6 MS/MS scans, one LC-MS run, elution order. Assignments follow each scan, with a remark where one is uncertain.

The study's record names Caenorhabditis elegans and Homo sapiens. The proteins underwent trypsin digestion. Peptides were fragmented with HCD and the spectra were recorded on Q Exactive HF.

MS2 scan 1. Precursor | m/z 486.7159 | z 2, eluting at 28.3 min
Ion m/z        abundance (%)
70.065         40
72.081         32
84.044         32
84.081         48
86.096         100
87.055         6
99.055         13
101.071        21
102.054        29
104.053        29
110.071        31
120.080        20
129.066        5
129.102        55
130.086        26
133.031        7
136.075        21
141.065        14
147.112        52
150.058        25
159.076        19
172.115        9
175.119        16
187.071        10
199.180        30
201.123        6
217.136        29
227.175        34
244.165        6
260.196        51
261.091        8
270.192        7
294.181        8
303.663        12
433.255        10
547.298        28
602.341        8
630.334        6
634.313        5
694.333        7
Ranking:
1. RIYNM(ox)EM | likely
What each peak is:
84.044,E-H2O immonium
86.096,L/I immonium
87.055,N immonium
102.054,E immonium
104.053,M immonium
136.075,Y immonium
150.058,y1
261.091,y2-H2O
270.192,b2
433.255,b3
547.298,b4
630.334,b5-CH4SO
694.333,b5

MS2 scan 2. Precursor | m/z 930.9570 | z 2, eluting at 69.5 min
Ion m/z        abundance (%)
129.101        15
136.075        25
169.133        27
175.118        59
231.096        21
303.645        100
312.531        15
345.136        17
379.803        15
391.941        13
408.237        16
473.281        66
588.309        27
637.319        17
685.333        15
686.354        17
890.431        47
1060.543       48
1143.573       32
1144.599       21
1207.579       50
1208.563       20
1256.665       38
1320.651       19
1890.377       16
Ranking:
1. TENPVIM(ox)GLSSQN(deam)GQLR | confident
What each peak is:
175.118,y1
231.096,b2
345.136,b3
473.281,y4
588.309,y5
637.319,b6-NH3
890.431,y8
1060.543,y10
1143.573,y11-CH4SO
1207.579,y11
1320.651,y12

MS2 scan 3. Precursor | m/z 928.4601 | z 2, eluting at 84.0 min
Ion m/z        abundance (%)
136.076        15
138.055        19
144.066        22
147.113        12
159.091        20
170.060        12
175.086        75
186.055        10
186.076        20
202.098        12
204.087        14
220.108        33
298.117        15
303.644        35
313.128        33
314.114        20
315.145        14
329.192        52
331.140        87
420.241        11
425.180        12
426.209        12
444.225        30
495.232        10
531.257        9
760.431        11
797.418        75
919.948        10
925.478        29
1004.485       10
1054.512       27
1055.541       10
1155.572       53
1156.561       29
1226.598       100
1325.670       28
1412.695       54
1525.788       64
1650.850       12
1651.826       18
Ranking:
1. W(ox)QLSVATEQPELEGPR | likely
What each peak is:
159.091,W immonium
175.086,a1
313.128,b2-H2O
314.114,b2-NH3
329.192,y3
331.140,b2
426.209,b3-H2O
444.225,b3
531.257,b4
797.418,y7
919.948,prec-NH3^2+
925.478,y8
1054.512,y9
1155.572,y10
1156.561,b10
1226.598,y11
1325.670,y12
1412.695,y13
1525.788,y14

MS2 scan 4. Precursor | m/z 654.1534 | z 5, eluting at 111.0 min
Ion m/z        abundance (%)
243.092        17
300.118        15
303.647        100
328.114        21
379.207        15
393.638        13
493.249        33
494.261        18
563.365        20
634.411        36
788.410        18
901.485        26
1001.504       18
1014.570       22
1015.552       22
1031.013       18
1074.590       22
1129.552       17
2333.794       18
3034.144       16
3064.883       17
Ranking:
1. AVHANPPTLLLPVAHM(ox)LEVGDPDDLAFLRK isolated at M+1 | probable
What each peak is:
328.114,internal DPD
379.207,b4
493.249,b5
563.365,y4
788.410,b8
901.485,b9
1014.570,b10
1074.590,y9

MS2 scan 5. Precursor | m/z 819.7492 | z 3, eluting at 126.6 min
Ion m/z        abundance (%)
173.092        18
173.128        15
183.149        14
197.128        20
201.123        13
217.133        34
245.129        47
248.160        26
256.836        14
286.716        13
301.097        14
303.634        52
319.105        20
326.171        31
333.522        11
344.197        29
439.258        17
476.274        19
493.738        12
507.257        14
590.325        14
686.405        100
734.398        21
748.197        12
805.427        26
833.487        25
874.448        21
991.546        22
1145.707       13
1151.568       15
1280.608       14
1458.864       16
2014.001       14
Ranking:
1. PFVYGGLASITAEC(cam)GTFPIDLTK | confident
What each peak is:
173.092,internal TA
173.128,internal SI-CO
201.123,internal SI
217.133,a2
245.129,b2
248.160,y2
301.097,internal C(cam)GT-H2O
319.105,internal C(cam)GT
326.171,internal PID
344.197,b3
439.258,internal PIDL
476.274,y4
507.257,b4
686.405,y6
734.398,b7
805.427,b8
833.487,y7
874.448,b9-H2O
991.546,y9
1151.568,y10
1280.608,y11

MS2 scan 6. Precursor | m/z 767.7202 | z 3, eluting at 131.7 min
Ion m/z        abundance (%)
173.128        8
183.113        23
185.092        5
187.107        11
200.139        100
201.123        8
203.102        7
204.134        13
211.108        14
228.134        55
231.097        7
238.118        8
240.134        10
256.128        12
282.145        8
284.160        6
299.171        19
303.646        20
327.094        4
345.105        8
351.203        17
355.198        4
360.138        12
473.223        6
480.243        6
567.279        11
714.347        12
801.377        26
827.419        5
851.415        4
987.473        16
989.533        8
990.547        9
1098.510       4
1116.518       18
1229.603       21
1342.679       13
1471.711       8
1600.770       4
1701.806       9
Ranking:
1. NLATTVTEEILEK(cm)SFSEFGK | likely
What each peak is:
173.128,internal TV-CO
183.113,internal TV-H2O
185.092,internal TT-H2O
187.107,y2-NH3
200.139,a2
201.123,internal TV
203.102,internal TT
204.134,y2
211.108,b2-NH3
228.134,b2
231.097,internal TE
282.145,b3-NH3
299.171,b3
351.203,y3
360.138,internal TEE
473.223,internal TEEI
480.243,y4
567.279,y5
714.347,y6
801.377,y7
851.415,y14^2+
987.473,y8
1098.510,y9-H2O
1116.518,y9
1229.603,y10
1342.679,y11
1471.711,y12
1600.770,y13
1701.806,y14